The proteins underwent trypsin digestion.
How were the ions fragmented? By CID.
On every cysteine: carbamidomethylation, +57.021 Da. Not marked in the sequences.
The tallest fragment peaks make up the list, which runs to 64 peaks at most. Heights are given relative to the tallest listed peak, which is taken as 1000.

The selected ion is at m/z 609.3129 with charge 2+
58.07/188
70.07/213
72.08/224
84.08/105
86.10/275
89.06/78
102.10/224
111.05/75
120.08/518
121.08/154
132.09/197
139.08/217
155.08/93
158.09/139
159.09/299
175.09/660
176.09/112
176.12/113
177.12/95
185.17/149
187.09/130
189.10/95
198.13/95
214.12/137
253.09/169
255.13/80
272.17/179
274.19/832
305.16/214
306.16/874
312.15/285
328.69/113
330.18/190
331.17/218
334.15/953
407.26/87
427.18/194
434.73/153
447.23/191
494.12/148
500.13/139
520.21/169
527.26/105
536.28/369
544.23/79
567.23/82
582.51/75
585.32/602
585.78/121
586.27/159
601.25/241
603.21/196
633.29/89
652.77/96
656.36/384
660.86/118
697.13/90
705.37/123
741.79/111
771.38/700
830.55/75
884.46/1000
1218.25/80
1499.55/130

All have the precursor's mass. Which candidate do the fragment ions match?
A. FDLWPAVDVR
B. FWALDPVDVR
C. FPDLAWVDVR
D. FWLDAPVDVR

Answer: D

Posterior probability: 90%
Explained peaks: 120.08 imm F, 158.09 y1-17, 159.09 imm W, 274.19 y2, 306.16 a2, 312.15 internal PVD, 328.69 y6^2+, 334.15 b2, 447.23 b3, 527.26 y9-17^2+, 585.32 y5, 633.29 b5, 656.36 y6, 771.38 y7, 884.46 y8